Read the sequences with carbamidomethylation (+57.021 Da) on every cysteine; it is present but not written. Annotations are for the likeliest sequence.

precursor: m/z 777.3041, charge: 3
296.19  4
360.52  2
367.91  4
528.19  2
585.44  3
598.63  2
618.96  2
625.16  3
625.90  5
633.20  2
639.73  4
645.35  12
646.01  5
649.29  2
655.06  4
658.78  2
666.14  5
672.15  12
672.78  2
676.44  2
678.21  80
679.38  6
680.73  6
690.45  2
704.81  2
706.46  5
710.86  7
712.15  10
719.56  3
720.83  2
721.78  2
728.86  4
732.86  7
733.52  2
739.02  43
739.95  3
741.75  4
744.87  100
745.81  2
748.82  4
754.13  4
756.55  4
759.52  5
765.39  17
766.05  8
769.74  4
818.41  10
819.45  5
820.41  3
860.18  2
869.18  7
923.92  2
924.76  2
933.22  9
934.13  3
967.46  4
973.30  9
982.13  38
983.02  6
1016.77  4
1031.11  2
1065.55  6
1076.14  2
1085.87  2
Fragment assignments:
585.44	y5
818.41	y14 2+
982.13	y17 2+ +PET
739.02	b13 2+ or y12 2+
933.22	y17-H3PO4 2+ or y16 2+
973.30	y17-H2O 2+ or y17-NH3 2+
744.87	parent-H3PO4 3+
Best candidate: AES(+79.97)PETSAVES(+79.97)TQST(+79.97)PQKGR (confidence 30%); alternatively AES(+79.97)PETSAVESTQS(+79.97)T(+79.97)PQKGR (confidence 30%); alternatively AES(+79.97)PETSAVEST(+79.97)QST(+79.97)PQKGR (confidence 15%); alternatively AES(+79.97)PETSAVES(+79.97)TQS(+79.97)TPQKGR (confidence 10%)
The doubt is over which residue is modified.
Precursor neutral mass: 2328.890 Da

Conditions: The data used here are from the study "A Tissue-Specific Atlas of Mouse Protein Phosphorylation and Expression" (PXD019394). Sample from Mus musculus. Sample conditions: run type: fraction series; material: testis; extract: phosphopeptides, SCX-IMAC enrichment; fraction: 2. Digested with trypsin. Instrument and fragmentation method: LTQ Orbitrap, CID. Low-resolution MS/MS; allow 0.5 m/z on fragment masses.